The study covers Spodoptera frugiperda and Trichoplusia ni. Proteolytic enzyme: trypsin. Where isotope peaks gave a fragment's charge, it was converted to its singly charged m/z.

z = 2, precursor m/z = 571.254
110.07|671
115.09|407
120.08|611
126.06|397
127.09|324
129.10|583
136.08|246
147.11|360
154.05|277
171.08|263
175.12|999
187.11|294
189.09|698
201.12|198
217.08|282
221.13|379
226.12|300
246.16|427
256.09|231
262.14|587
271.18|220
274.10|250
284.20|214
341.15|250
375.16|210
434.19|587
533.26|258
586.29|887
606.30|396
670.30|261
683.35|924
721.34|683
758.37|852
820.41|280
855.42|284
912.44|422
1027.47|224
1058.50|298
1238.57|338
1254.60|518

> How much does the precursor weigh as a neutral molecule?
Evaluating 2 × (m/z − 1.00728) gives 1140.493 Da.

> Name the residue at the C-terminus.
Lysine, K.

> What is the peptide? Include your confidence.
GDTFTSVGDDK
Confidence in the match: high
Other contenders: none close

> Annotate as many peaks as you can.
- y(1), 147.11
- y(2), 262.14
- y(4), 434.19
- y(5), 533.26
- y(7), 721.34
- b(3), 274.10
- y(1)-18, 129.10
- b(3)-18, 256.09
- Imm-F, 120.08

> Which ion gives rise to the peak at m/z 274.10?
The peak at m/z 274.10 is the ion b(3), which here means the first 3 residues (GDT), charge 1+.

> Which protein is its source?
DDB1- and CUL4-associated factor 13 (SFRICE_012214, A0A2H1V2I6, Spodoptera frugiperda), residues 124 to 134; it is shared, with other genes numbering 1.

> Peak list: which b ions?
b3.

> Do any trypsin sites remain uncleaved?
No, none.